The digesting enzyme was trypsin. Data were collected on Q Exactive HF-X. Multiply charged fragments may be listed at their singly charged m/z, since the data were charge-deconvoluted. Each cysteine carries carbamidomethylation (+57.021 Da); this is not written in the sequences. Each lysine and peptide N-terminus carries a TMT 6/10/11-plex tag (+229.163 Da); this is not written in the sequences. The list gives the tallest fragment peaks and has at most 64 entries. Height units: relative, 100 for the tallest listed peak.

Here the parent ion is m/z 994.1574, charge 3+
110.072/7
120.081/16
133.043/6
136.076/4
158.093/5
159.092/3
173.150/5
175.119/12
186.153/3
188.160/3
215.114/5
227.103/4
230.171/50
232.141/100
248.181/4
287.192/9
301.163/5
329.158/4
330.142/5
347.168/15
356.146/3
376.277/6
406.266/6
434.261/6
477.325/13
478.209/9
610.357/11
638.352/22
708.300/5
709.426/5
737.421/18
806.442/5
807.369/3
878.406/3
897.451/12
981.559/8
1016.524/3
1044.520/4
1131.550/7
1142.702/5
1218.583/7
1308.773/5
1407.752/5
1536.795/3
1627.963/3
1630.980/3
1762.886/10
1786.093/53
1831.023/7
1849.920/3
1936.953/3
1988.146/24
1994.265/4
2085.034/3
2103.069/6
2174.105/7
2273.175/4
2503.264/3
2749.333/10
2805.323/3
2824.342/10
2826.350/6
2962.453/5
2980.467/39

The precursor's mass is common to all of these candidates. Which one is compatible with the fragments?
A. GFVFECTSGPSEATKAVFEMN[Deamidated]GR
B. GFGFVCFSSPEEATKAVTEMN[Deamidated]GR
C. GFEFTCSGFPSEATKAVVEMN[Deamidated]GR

B (GFGFVCFSSPEEATKAVTEMN[Deamidated]GR). b and y ions matched to peaks: 8 for A, 25 for B and 8 for C.

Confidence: firm
Assigned peaks: 120.081 (immonium F), 133.043 (immonium C(cam)), 158.093 (y1-NH3), 175.119 (y1), 215.114 (y2-NH3), 227.103 (internal PE), 230.171 (whole tag), 232.141 (y2), 287.192 (b1), 329.158 (y3-H2O), 330.142 (y3-NH3), 347.168 (y3), 356.146 (internal PEE), 406.266 (a2), 434.261 (b2), 478.209 (y4), 610.357 (a4), 638.352 (b4), 708.300 (y6), 709.426 (a5), 737.421 (b5), 807.369 (y7), 878.406 (y8), 897.451 (b6), 1016.524 (a7), 1044.520 (b7), 1131.550 (b8), 1218.583 (b9), 1407.752 (y11), 1536.795 (y12), 1762.886 (y14), 1849.920 (y15), 1936.953 (y16), 2103.069 (b15), 2174.105 (b16), 2273.175 (b17), 2503.264 (b19), 2749.333 (b21), 2980.467 (p)